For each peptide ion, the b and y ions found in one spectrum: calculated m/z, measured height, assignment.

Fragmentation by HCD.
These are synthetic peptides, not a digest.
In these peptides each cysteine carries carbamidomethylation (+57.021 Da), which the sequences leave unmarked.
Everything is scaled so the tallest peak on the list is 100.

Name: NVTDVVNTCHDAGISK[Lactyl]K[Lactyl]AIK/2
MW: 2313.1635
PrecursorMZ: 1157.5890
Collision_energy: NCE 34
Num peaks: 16
147.113 33 y1
214.119 99 b2
260.197 18 y2
315.166 24 b3
331.234 37 y3
430.193 100 b4
529.262 64 b5
531.350 37 y4
628.330 19 b6
656.367 14 y11²⁺
731.466 21 y5
818.498 59 y6
988.604 25 y8
1059.641 24 y9
1174.668 41 y10
1311.727 32 y11

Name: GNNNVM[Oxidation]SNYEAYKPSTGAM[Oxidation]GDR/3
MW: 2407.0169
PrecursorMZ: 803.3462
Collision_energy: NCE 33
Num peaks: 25
172.072 10 b2
175.119 17 y1
286.115 4 b3
400.158 3 b4
454.201 13 y9²⁺
494.203 2 y4
499.226 6 b5
518.248 7 y10²⁺
565.240 7 y5
599.780 3 y11²⁺
622.261 3 y6
635.298 4 y12²⁺
699.820 6 y13²⁺
781.351 6 y14²⁺
810.341 7 y8
838.373 4 y15²⁺
881.889 22 y16²⁺
907.394 100 y9
955.406 24 y17²⁺
1004.941 11 y18²⁺
1035.489 14 y10
1061.962 3 y19²⁺
1198.552 9 y11
1269.589 8 y12
1398.632 4 y13

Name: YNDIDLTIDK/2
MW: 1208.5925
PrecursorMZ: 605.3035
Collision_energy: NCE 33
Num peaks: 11
147.113 100 y1
262.140 34 y2
278.114 44 b2
375.224 40 y3
393.140 33 b3
476.271 34 y4
589.356 28 y5
704.383 67 y6
817.467 27 y7
932.494 49 y8
1046.536 28 y9